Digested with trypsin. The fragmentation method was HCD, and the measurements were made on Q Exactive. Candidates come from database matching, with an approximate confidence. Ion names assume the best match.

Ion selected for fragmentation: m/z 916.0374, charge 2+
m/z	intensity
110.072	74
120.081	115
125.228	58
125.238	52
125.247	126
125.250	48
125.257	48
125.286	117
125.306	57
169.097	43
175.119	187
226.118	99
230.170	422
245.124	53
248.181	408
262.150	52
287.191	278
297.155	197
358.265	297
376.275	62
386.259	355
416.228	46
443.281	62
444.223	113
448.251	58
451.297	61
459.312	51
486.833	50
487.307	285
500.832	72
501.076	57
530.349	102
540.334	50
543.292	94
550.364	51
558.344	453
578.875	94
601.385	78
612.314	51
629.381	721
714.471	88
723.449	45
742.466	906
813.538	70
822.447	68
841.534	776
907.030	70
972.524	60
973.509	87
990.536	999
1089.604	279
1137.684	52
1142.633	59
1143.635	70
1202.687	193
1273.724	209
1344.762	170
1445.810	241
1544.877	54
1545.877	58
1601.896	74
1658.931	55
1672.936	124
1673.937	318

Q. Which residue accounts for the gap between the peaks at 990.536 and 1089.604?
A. A gap of 99.068 fits valine (V), residue mass 99.068.

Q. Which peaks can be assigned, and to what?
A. y1+ +R at 175.119; y2+ +S at 262.150; y4+ +SV at 448.251; y8+ at 822.447; y10+ +PA at 990.536; y11+ +V at 1089.604; y12+ +L at 1202.687; y13+ +A at 1273.724; y14+ +A at 1344.762; y15+ +T at 1445.810; y16+ +V at 1544.877; b1+ +[+229.1629]-G at 287.191; b2+ +V at 386.259; b3+ +T at 487.307; b4+ +A at 558.344; b5+ +A at 629.381; b6+ +L at 742.466; b7+ +V at 841.534; b11+ at 1137.684; y2-NH3+ at 245.124; y10-H2O+ at 972.524; y10-NH3+ at 973.509; b4-H2O+ at 540.334; a2+ at 358.265; a3+ at 459.312; a4+ at 530.349; a5+ at 601.385; a6+ at 714.471; a7+ at 813.538; precursor-H2O++ at 907.030; int(PA) at 169.097; int(PAG) at 226.118; int(PAGA) at 297.155; int(PAGAF) at 444.223; int(PAGAFV) at 543.292; Imm-F at 120.081; intact tag at 230.170; y16+ iso1 at 1545.877

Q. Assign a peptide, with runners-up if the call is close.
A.
* [+229.1629]-GVTAALVPAGAFVSVSR (99%)